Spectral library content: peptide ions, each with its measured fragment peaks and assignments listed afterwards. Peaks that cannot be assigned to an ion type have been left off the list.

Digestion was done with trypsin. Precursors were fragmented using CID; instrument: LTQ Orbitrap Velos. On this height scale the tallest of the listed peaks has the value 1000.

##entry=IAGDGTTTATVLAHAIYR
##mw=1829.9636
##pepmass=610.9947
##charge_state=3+
185.1285 (22) b(2)
357.1759 (35) b(4)
497.2377 (12) b(6)-H2O
522.3041 (22) y(4)
557.8242 (15) y(10)^2+
573.3015 (21) y(17)^3+
658.8689 (76) y(12)^2+
709.3954 (39) y(13)^2+
728.9038 (10) y(14)-H2O^2+
730.4016 (12) y(6)
737.9035 (155) y(14)^2+
795.4178 (58) y(15)^2+
814.9231 (126) y(16)-H2O^2+
823.9285 (1000) y(16)^2+
843.4888 (10) y(7)
850.4417 (30) y(17)-H2O^2+
859.4457 (264) y(17)^2+
//
Probability: 99%

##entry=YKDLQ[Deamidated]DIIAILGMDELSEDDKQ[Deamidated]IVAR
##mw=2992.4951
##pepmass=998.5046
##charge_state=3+
407.1884 (37) b(3)
458.3068 (61) y(4)
520.2745 (48) b(4)
581.2912 (46) y(10)^2+
587.3442 (57) y(5)
649.3216 (102) b(5)
702.3527 (75) y(12)^2+
715.4457 (94) y(6)
764.3429 (137) b(6)
825.3804 (74) y(14)^2+
830.4716 (94) y(7)
853.8980 (439) y(15)^2+
877.4261 (211) b(7)
910.4416 (327) y(16)^2+
944.1465 (103) y(25)^3+
945.4968 (105) y(8)
966.9806 (234) y(17)^2+
972.4958 (80) b(8)-H2O
1059.0450 (401) y(19)^2+
1061.5597 (155) b(9)
1074.5536 (64) y(9)
1115.5844 (291) y(20)^2+
1161.5868 (310) y(10)
1173.0989 (395) y(21)^2+
1174.6198 (349) b(10)
1237.6171 (335) y(22)^2+
1268.5873 (39) b(22)^2+
1274.6710 (71) y(11)
1287.7225 (147) b(11)
1294.1648 (219) y(23)^2+
1343.1632 (61) y(24)-NH3^2+
1351.6746 (1000) y(24)^2+
1374.6831 (36) b(24)^2+
1403.7030 (49) y(12)
1404.7156 (64) y(12) M+1
1518.7264 (48) y(13)
1706.8022 (44) y(15)
1707.8022 (53) y(15) M+1
//
Probability: 99%

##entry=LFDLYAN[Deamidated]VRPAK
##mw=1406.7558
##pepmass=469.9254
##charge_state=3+
201.1233 (13) y(2)-NH3
233.1644 (228) a(2)
261.1591 (140) b(2)
285.6894 (156) y(5)^2+
376.1861 (48) b(3)
378.7195 (23) y(7)^2+
460.2535 (75) y(8)^2+
489.2703 (12) b(4)
516.7949 (82) y(9)^2+
570.3711 (10) y(5)
574.3081 (1000) y(10)^2+
647.8427 (157) y(11)^2+
838.3975 (29) b(7)
//
Probability: 99%

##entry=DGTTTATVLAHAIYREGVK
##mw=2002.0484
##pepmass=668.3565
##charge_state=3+
256.0927 (55) b(3)-H2O
274.1021 (56) b(3)
357.1393 (121) b(4)-H2O
414.2350 (63) y(4)-H2O
458.1877 (96) b(5)-H2O
529.2216 (49) b(6)-H2O
572.3164 (84) y(10)^2+
577.3251 (130) y(16)^3+
611.0086 (130) y(17)^3+
628.8593 (107) y(11)^2+
630.0126 (138) y(18)^3+
678.3915 (51) y(12)^2+
678.8915 (69) y(12)^2+ M+1
728.9169 (397) y(13)^2+
764.4341 (615) y(14)^2+
814.9590 (747) y(15)^2+
856.9716 (33) y(16)-NH3^2+
865.4829 (1000) y(16)^2+
916.0062 (75) y(17)^2+
935.5209 (89) y(8)
//
Probability: 99%